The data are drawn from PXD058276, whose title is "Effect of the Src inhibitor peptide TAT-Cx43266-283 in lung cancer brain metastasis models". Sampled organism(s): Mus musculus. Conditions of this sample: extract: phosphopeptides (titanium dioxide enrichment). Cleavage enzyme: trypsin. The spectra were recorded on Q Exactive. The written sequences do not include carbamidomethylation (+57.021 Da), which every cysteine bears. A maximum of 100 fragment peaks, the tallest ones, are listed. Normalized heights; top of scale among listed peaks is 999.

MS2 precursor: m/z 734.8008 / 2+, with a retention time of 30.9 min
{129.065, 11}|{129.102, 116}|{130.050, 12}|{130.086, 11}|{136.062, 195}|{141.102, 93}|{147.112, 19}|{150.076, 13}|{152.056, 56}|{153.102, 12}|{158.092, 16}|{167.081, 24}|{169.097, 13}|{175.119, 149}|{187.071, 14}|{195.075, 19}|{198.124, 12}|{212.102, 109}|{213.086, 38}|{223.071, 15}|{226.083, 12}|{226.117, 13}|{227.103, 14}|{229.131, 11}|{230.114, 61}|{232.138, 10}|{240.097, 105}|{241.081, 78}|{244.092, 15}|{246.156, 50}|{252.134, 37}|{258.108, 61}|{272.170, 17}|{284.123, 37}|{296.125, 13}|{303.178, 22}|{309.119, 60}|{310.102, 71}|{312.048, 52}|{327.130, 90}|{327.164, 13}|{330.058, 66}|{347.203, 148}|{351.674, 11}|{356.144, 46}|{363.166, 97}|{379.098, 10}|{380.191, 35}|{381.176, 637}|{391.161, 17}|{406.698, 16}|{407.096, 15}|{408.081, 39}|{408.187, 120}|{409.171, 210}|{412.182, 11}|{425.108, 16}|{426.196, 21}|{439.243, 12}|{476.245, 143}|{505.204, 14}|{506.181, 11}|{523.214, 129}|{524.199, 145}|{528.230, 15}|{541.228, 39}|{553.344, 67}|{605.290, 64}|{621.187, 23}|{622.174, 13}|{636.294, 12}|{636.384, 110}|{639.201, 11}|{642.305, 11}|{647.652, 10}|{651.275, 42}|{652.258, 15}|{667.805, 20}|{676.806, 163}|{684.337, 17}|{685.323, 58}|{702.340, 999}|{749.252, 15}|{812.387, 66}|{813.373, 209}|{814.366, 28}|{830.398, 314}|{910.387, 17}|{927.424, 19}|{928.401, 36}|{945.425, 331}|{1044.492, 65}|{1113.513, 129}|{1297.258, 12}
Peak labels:
175.119  y1 +R
246.156  y2 +A
347.203  y3 +T
476.245  y4 +E
605.290  y5 +E
702.340  y6 +P
351.674  y6++
830.398  y7 +Q
945.425  y8 +D
1044.492  y9 +V
258.108  b2 +QE
425.108  b3 +S[+79.9663]
639.201  b5 +VD
158.092  y1-NH3
229.131  y2-NH3
684.337  y6-H2O
812.387  y7-H2O
813.373  y7-NH3
406.698  y7-H2O++
927.424  y8-H2O
928.401  y8-NH3
1113.513  y10-H3PO4
240.097  b2-H2O
241.081  b2-NH3
327.130  b3-H3PO4
407.096  b3-H2O
408.081  b3-NH3
426.196  b4-H3PO4
541.228  b5-H3PO4
621.187  b5-H2O
622.174  b5-NH3
749.252  b6-H2O
230.114  a2
198.124  int QP-CO
226.117  int QP
227.103  int PE
244.092  int DQ
356.144  int PEE
528.230  int PEETA
Rank 1: QES[+79.9663]VDQPEETAR (prob. 0.99)
PTMs: phosphorylation on S3
Molecular formula: C55H90N17O28P
Calculated monoisotopic mass: 1467.5879 Da
Precursor error: -0.6 ppm
Share of listed intensity explained: 52%
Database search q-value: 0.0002
Taxon: Mus musculus
Residues the ladder does not order: Q1-E2